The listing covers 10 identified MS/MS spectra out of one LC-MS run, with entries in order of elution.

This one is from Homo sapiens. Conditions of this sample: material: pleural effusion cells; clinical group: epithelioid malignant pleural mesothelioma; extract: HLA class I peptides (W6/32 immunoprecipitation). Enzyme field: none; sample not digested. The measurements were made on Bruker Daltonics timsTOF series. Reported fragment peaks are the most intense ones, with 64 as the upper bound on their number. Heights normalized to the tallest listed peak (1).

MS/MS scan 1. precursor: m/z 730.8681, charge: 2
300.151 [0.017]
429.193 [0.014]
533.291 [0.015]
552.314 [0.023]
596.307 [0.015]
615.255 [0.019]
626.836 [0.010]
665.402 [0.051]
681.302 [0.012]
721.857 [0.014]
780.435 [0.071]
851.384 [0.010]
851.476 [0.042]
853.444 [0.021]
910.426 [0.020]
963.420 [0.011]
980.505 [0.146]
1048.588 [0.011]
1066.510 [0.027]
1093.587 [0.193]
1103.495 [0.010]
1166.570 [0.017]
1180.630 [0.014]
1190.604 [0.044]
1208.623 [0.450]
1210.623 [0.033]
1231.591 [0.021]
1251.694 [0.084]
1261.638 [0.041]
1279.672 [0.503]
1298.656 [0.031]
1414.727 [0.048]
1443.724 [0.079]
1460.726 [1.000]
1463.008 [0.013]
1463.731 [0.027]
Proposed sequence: KTKGHLDAELDAY (99%)
Modified residues: none | Precursor error: -6.2 ppm | Organism: Homo sapiens
Interpreted peaks:
m/z 1460.726: prec
m/z 1279.672: b12
m/z 1208.623: b11
m/z 1093.587: b10
m/z 980.505: b9
m/z 780.435: b7
m/z 665.402: b6
m/z 1190.604: b11-H2O
m/z 851.476: b8
m/z 1261.638: b12-H2O
m/z 552.314: b5
m/z 1231.591: y11
m/z 300.151: int. LDA
m/z 596.307: b11-NH3++
m/z 721.857: prec-H2O++
m/z 429.193: int. LDAE
m/z 1180.630: a11
m/z 681.302: y6
m/z 1103.495: y10

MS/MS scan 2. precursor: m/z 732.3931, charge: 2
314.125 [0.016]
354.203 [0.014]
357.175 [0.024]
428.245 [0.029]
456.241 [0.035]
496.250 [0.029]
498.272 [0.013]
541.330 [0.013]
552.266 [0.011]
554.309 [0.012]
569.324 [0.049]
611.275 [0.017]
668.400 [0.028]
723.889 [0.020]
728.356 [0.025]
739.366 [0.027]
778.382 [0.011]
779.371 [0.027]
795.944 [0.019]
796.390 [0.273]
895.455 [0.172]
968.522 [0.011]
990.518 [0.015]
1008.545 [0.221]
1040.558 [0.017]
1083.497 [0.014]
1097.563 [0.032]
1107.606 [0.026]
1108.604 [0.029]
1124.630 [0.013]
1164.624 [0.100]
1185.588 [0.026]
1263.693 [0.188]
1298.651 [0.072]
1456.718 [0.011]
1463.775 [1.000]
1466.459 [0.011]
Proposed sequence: AEVGVLVGKDRSSF (99%)
Modified residues: none | Precursor error: -4.3 ppm | Organism: Homo sapiens
Interpreted peaks:
m/z 1463.775: prec
m/z 796.390: y7
m/z 1008.545: y9
m/z 1263.693: y12
m/z 895.455: y8
m/z 1164.624: y11
m/z 569.324: b6
m/z 456.241: b5
m/z 1108.604: y10 iso1
m/z 496.250: y4
m/z 428.245: a5
m/z 668.400: b7
m/z 739.366: y6
m/z 779.371: y7-NH3
m/z 1107.606: y10
m/z 357.175: b4
m/z 723.889: prec-NH3++
m/z 611.275: y5
m/z 990.518: y9-H2O
m/z 1124.630: b11
m/z 541.330: a6
m/z 554.309: y10++
m/z 968.522: b10
m/z 778.382: y7-H2O

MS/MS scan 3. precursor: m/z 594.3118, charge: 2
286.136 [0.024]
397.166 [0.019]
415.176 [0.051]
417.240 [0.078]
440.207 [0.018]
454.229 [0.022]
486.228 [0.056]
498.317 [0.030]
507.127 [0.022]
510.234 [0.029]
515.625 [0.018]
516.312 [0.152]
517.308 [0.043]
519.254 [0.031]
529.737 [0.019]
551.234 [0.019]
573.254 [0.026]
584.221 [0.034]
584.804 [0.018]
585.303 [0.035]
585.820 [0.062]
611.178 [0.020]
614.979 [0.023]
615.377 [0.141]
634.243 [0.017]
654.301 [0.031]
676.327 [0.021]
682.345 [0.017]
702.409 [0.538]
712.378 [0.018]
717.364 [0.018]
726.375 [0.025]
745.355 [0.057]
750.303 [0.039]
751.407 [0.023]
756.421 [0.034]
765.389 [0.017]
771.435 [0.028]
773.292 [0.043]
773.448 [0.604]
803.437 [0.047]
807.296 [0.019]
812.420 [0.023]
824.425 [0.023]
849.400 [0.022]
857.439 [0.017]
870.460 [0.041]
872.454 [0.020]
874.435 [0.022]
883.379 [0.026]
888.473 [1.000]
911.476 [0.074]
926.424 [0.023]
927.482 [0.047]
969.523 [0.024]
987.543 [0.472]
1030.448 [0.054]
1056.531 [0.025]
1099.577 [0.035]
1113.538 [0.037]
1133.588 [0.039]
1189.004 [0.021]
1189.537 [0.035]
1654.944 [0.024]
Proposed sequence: AEVDASVVREI (99%)
Modified residues: none | Precursor error: -8.7 ppm | Organism: Homo sapiens
Interpreted peaks:
m/z 888.473: y8
m/z 773.448: y7
m/z 702.409: y6
m/z 987.543: y9
m/z 516.312: y4
m/z 615.377: y5
m/z 417.240: y3
m/z 415.176: b4
m/z 927.482: b9
m/z 517.308: y4 iso1
m/z 870.460: y8-H2O
m/z 1099.577: y10-NH3
m/z 585.303: prec-H2O++
m/z 756.421: y7-NH3
m/z 654.301: b7-H2O
m/z 573.254: b6
m/z 1056.531: b10
m/z 969.523: y9-H2O
m/z 286.136: int. VDA
m/z 397.166: b4-H2O

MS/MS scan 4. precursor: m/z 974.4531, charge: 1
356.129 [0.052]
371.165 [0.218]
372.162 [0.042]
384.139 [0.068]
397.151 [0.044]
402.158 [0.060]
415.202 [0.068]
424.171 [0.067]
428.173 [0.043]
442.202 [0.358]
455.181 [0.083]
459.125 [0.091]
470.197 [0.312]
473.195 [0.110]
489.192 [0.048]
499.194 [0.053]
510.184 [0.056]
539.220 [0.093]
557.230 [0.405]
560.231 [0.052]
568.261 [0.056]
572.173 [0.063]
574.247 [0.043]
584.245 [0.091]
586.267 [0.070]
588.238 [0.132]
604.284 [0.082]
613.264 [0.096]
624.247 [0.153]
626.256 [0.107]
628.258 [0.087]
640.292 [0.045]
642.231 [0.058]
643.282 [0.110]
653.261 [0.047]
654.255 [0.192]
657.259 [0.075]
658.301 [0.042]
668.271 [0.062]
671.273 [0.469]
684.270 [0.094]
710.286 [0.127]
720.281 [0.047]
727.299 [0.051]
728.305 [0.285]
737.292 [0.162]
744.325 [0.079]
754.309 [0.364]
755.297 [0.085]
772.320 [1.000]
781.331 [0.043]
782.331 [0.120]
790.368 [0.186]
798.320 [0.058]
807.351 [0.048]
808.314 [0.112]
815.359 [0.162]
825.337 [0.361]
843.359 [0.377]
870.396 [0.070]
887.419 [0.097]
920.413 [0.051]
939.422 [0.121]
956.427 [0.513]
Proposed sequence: SPWADNTAL (99%)
Modified residues: none | Precursor error: -4.8 ppm | Organism: Homo sapiens
Interpreted peaks:
m/z 772.320: b7
m/z 671.273: b6
m/z 557.230: b5
m/z 843.359: b8
m/z 754.309: b7-H2O
m/z 825.337: b8-H2O
m/z 442.202: b4
m/z 470.197: int. PWAD
m/z 371.165: b3
m/z 654.255: b6-NH3
m/z 790.368: y7
m/z 815.359: a8
m/z 643.282: a6
m/z 887.419: y8
m/z 539.220: b5-H2O
m/z 584.245: int. PWADN
m/z 755.297: b7-NH3
m/z 604.284: y6
m/z 744.325: a7
m/z 870.396: y8-NH3
m/z 402.158: int. ADNT
m/z 653.261: b6-H2O
m/z 372.162: b3 iso1

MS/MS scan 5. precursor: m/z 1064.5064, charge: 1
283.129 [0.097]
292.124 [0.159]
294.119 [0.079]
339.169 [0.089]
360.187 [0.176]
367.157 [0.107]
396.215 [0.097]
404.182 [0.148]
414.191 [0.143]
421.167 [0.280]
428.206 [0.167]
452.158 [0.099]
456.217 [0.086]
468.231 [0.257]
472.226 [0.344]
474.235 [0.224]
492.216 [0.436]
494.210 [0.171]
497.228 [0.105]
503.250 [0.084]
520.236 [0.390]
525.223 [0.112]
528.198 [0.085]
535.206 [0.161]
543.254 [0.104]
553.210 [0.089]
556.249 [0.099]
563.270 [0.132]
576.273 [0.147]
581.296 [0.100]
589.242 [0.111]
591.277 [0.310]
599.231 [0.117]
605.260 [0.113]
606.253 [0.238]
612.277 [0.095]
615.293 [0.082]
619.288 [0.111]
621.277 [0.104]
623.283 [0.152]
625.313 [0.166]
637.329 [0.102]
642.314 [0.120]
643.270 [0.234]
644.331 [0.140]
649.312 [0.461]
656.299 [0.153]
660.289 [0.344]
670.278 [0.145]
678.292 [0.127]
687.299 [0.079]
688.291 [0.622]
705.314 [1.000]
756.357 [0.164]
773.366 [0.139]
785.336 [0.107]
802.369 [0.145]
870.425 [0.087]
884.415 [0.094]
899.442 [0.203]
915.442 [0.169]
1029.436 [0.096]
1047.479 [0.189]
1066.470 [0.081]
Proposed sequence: YQEVANPLM (99%)
Modified residues: none | Precursor error: -1.6 ppm | Organism: Bos taurus
Interpreted peaks:
m/z 705.314: b6
m/z 688.291: b6-NH3
m/z 520.236: b4
m/z 591.277: b5
m/z 421.167: b3
m/z 474.235: y4
m/z 1047.479: prec-NH3
m/z 360.187: y3
m/z 915.442: b8
m/z 428.206: int. QEVA
m/z 756.357: y7-NH3
m/z 292.124: b2
m/z 802.369: b7
m/z 414.191: int. EVAN
m/z 644.331: y6
m/z 773.366: y7
m/z 563.270: a5
m/z 785.336: b7-NH3
m/z 396.215: int. ANPL
m/z 884.415: y8-NH3
m/z 456.217: y4-H2O
m/z 687.299: b6-H2O

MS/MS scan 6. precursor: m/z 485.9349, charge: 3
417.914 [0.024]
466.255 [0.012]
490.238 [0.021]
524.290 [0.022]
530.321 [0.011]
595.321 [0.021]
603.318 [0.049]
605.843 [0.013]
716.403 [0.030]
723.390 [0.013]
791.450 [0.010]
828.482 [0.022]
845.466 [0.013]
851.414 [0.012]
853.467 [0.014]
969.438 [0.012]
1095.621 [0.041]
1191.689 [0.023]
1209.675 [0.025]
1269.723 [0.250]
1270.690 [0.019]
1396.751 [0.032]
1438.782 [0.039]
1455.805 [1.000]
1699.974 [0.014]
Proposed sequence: RERVAQLLERW (90%)
Modified residues: none | Precursor error: -19.0 ppm | Organism: Homo sapiens
Interpreted peaks:
m/z 1455.805: prec
m/z 603.318: y4
m/z 1095.621: b9
m/z 716.403: y5
m/z 524.290: b4-NH3
m/z 490.238: y3
m/z 595.321: b5-NH3
m/z 723.390: b6-NH3

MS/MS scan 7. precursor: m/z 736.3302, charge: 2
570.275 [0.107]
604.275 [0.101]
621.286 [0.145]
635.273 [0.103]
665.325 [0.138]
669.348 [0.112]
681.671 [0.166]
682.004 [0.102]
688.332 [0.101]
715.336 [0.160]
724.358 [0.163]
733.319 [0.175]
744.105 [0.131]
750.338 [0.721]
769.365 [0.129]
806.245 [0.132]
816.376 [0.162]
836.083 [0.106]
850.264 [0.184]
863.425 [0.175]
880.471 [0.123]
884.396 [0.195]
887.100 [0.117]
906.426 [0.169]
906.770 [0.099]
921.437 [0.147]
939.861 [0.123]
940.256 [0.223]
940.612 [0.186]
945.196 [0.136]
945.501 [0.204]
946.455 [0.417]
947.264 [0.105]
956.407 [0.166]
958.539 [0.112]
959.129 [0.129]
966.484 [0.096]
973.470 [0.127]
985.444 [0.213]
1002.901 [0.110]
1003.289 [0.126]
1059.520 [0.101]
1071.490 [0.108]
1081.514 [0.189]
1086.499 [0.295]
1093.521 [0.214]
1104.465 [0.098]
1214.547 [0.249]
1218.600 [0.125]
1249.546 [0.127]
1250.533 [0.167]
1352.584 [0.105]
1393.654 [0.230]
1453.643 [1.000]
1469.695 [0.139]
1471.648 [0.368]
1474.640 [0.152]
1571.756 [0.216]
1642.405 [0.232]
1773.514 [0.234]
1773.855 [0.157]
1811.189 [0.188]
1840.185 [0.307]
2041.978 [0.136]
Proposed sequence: QEQTTDNRFFW (90%)
Modified residues: none | Precursor error: -4.7 ppm | Organism: Homo sapiens
Interpreted peaks:
m/z 1471.648: prec
m/z 1086.499: y8
m/z 1214.547: y9
m/z 985.444: y7
m/z 884.396: y6
m/z 1250.533: b10-NH3
m/z 956.407: b8-NH3
m/z 769.365: y5
m/z 1249.546: b10-H2O

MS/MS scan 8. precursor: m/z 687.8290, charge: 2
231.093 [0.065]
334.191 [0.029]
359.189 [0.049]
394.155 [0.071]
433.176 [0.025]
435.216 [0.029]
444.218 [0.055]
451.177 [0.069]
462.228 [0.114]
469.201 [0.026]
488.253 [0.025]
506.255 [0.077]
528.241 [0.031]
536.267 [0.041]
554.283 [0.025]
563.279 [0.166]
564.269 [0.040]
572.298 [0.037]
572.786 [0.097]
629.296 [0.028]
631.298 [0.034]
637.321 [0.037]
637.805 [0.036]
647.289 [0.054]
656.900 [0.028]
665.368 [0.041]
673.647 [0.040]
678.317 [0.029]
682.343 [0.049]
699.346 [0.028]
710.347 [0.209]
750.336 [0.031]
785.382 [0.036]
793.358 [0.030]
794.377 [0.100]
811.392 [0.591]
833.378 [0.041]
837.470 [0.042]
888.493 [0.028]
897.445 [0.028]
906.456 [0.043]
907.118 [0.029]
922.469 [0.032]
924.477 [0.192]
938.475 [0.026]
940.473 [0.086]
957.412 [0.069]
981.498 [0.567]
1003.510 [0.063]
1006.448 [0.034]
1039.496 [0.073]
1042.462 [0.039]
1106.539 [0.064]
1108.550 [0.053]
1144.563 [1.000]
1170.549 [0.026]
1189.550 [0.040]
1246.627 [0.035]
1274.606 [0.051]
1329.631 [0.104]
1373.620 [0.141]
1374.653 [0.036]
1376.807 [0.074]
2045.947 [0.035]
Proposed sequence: TEYGLTFTEKW (99%)
Modified residues: none | Precursor error: -5.0 ppm | Organism: Homo sapiens
Interpreted peaks:
m/z 1144.563: y9
m/z 811.392: y6
m/z 981.498: y8
m/z 710.347: y5
m/z 924.477: y7
m/z 563.279: y4
m/z 462.228: y3
m/z 794.377: b7-H2O
m/z 572.786: y9++
m/z 506.255: int. FTEK
m/z 394.155: b3
m/z 451.177: b4
m/z 231.093: b2
m/z 444.218: y3-H2O
m/z 647.289: b6-H2O
m/z 359.189: int. TEK
m/z 906.456: y7-H2O
m/z 536.267: a5
m/z 564.269: b5
m/z 1042.462: b9
m/z 637.321: y10++
m/z 1374.653: prec
m/z 435.216: int. YGLT
m/z 1170.549: b10
m/z 433.176: b4-H2O

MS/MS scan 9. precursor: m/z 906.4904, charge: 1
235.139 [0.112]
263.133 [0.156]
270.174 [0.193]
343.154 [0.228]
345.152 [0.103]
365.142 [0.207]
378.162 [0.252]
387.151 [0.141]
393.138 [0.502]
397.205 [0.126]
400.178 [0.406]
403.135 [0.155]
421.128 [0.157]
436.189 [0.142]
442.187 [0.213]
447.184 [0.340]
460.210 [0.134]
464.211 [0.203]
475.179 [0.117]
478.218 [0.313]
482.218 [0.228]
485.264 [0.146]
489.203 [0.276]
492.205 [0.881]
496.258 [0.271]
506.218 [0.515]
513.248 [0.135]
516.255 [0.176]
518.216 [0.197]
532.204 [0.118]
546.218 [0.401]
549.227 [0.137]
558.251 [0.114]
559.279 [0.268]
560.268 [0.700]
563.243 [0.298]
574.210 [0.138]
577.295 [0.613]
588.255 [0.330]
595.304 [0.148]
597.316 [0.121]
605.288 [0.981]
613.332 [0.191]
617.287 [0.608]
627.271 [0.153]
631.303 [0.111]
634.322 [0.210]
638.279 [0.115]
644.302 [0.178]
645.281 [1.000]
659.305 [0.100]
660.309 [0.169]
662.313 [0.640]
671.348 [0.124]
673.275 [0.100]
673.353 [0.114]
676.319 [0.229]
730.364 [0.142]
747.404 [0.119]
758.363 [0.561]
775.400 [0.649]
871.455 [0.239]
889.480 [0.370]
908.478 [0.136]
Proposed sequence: VYDNIGIL (95%)
Modified residues: none | Precursor error: -3.0 ppm | Organism: Homo sapiens
Interpreted peaks:
m/z 645.281: b6-NH3
m/z 605.288: b5
m/z 492.205: b4
m/z 775.400: b7
m/z 662.313: b6
m/z 577.295: a5
m/z 758.363: b7-NH3
m/z 506.218: int. YDNI
m/z 393.138: int. YDN
m/z 400.178: int. DNIG
m/z 889.480: prec-NH3
m/z 588.255: b5-NH3
m/z 378.162: b3
m/z 343.154: int. DNI
m/z 634.322: a6
m/z 464.211: a4
m/z 644.302: b6-H2O
m/z 263.133: b2
m/z 747.404: a7
m/z 475.179: b4-NH3
m/z 235.139: a2

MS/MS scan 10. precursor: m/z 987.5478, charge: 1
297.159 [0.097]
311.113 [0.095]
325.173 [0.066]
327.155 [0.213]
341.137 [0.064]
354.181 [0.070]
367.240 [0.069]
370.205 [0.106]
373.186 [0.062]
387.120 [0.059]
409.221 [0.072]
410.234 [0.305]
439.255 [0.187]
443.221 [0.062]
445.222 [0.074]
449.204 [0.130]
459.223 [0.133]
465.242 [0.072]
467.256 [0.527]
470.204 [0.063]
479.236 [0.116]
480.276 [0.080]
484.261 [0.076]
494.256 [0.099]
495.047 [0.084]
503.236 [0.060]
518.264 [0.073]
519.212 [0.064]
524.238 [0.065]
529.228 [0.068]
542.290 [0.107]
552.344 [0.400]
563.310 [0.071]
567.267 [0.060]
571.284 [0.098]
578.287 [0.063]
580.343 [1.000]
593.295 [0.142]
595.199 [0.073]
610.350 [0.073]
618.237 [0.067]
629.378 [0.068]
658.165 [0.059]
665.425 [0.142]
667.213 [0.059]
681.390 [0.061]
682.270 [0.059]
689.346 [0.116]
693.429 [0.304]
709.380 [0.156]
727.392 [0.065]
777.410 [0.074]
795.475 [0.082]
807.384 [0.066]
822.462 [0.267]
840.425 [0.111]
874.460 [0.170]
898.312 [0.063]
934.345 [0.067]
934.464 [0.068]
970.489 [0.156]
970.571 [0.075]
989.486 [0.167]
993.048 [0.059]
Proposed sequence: LPAQGLIEF (99%)
Modified residues: none | Precursor error: -3.2 ppm
Interpreted peaks:
m/z 580.343: b6
m/z 467.256: b5
m/z 552.344: a6
m/z 410.234: b4
m/z 693.429: b7
m/z 822.462: b8
m/z 874.460: y8
m/z 665.425: a7
m/z 689.346: y6-NH3
m/z 370.205: int. AQGL
m/z 777.410: y7
m/z 563.310: b6-NH3